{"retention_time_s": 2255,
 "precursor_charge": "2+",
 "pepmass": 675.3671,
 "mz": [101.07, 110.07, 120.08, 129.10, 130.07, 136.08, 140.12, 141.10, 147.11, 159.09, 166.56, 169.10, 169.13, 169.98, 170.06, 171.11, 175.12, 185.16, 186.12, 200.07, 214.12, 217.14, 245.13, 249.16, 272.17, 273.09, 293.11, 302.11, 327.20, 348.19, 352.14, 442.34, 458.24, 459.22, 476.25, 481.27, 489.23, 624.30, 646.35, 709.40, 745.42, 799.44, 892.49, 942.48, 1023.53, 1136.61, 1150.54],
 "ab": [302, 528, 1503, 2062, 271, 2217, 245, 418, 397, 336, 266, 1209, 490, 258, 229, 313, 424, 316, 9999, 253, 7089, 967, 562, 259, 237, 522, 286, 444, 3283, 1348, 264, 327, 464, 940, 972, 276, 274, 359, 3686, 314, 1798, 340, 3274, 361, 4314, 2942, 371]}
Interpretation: NVIMFVGLQGSGK, probability 99%
Modifications: none; Chemical formula: C60H100N16O17S; Matched intensity: 79%; Bond coverage: 8 of 12
Fragment assignments: {"imm Q": 101.07, "imm F": 120.08, "y1-H2O": 129.10, "y1": 147.11, "int(GL)": 171.11, "a2": 186.12, "b2": 214.12, "int(IM-CO)": 217.14, "int(IM)": 245.13, "b3": 327.20, "y4": 348.19, "b4": 458.24, "y5-NH3": 459.22, "y5": 476.25, "y7": 646.35, "y8": 745.42, "y9": 892.49, "y10": 1023.53, "y11": 1136.61}

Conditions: The sample material stems from Homo sapiens. Experimental condition: run type: fraction series; strain: Hep3B; material: cells; health: hepatocellular carcinoma; method: Q Exactive, data-dependent LC-MS/MS; fraction: fraction 18. The method of fragmentation was HCD.